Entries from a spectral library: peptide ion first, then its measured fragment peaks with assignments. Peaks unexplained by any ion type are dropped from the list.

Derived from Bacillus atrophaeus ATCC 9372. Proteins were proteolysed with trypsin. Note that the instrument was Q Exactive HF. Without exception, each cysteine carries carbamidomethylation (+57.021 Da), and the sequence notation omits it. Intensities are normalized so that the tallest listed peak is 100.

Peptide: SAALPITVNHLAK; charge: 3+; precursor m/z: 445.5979
129.102	34	y1-18
130.086	11	y1-17
131.081	100	a2
147.113	22	y1
159.076	84	b2
201.123	65	y2-17
218.149	13	y2
230.113	63	b3
496.797	45	y9(2+)
565.308	16	y5-17
582.333	12	y5
681.400	16	y6
782.450	81	y7
895.526	16	y8
992.580	18	y9
Estimated confidence: almost certain

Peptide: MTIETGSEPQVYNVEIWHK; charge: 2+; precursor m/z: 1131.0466
205.101	5	a2
215.084	13	b2-18
215.138	5	int TI
226.118	7	int PQ
233.095	13	b2
243.134	9	int IE
266.160	8	y2-18
284.171	15	y2
324.146	10	int WH
325.187	5	int PQV
326.167	4	int TIE-18
328.169	21	b3-18
344.181	10	int TIE
346.179	7	b3
437.230	4	int IWH
447.228	5	a4
470.251	23	y3
475.221	8	b4
558.256	5	b5-18
576.275	5	b5
583.333	10	y4
702.317	7	b7-18
706.868	7	y11(2+)
712.371	14	y5
811.450	6	y6
831.354	12	b8-18
849.356	4	b8
925.480	15	y7
1088.548	28	y8
1155.536	5	b11-18
1187.626	8	y9
1394.699	8	y11-18
1395.688	10	y11-17
1412.726	100	y11
1524.721	5	y12-17
1541.750	11	y12
1685.803	18	y14
1769.848	5	y15-17
1786.866	16	y15
1915.897	5	y16
Estimated confidence: almost certain